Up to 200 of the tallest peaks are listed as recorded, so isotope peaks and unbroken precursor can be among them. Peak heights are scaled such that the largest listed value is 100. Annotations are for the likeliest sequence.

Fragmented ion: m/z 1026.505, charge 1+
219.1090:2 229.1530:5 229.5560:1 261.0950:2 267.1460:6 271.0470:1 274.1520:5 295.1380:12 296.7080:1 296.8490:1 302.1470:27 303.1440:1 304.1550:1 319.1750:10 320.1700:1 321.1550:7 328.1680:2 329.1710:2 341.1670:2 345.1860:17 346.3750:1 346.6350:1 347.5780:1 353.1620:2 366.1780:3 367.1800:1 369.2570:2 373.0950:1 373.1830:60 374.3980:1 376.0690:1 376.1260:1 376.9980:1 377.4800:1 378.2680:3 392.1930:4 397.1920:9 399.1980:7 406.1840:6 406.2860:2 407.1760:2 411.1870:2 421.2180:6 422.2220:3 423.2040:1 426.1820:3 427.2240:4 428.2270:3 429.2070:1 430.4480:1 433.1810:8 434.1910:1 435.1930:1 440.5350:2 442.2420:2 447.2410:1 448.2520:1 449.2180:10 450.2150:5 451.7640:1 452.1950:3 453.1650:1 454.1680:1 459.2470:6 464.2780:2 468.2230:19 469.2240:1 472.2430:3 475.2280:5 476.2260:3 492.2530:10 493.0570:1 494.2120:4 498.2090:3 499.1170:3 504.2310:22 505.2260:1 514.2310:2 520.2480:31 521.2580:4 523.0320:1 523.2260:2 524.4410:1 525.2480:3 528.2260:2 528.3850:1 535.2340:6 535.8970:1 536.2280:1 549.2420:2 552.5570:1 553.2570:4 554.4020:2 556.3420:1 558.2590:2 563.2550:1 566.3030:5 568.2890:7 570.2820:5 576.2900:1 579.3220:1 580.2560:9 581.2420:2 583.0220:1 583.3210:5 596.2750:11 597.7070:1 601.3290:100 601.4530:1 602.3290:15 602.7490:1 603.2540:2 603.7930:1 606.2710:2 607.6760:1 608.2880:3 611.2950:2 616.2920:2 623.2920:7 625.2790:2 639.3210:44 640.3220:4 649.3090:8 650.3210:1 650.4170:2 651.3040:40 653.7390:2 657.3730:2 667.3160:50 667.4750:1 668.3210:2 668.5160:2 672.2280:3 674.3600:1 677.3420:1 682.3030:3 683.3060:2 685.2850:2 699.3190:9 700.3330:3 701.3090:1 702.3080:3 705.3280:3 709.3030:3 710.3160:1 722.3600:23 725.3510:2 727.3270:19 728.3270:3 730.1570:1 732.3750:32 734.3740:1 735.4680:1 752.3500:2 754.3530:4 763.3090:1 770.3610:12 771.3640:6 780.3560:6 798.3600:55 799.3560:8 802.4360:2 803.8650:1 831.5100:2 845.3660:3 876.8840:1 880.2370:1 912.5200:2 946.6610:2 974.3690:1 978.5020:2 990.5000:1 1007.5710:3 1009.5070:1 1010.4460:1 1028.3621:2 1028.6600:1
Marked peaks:
  229.1530 y2+ +PL
  601.3290 y6+
  732.3750 y7+ +M
  295.1380 b2+ +FF
  426.1820 b3+ +M
  523.2260 b4+ +P
  580.2560 b5+ +G
  727.3270 b6+ +F
  798.3600 b7+ +A
  505.2260 b4-H2O+
  709.3030 b6-H2O+
  780.3560 b7-H2O+
  267.1460 a2+
  699.3190 a6+
  770.3610 a7+
  302.1470 int(PGF)
  373.1830 int(PGFA)
  433.1810 int(FMPG)
  434.1910 int(FMPG) iso1
  602.3290 y6+ iso1
  700.3330 a6+ iso1
  710.3160 b6-H2O+ iso1
  728.3270 b6+ iso1
  771.3640 a7+ iso1
  799.3560 b7+ iso1
Peptide call: FFMPGFAPL (99%)
Modifications: none
Molecular formula: C53H71N9O10S
Monoisotopic mass: 1025.5045 Da
Backbone bonds with an ion: 6 of 8
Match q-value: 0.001
Measured neutral mass: 1025.498 Da
Order not fixed by the main ion series: P8-L9

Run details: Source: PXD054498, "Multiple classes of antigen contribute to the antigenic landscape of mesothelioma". Source species: Homo sapiens. The study maps the HLA class I immunopeptidome of mesothelioma to find candidate vaccine antigens such as cancer-testis antigens, endogenous retrovirus peptides and modified peptides. This deposit holds four pleural effusion cell samples, one per patient with epithelioid mesothelioma, each analysed once; there is no control group. Recorded for this sample: material: pleural effusion cells; clinical group: epithelioid malignant pleural mesothelioma; extract: HLA class I peptides (W6/32 immunoprecipitation). Peptides analyzed as is, no protease digest. For these measurements the instrument was Bruker Daltonics timsTOF series.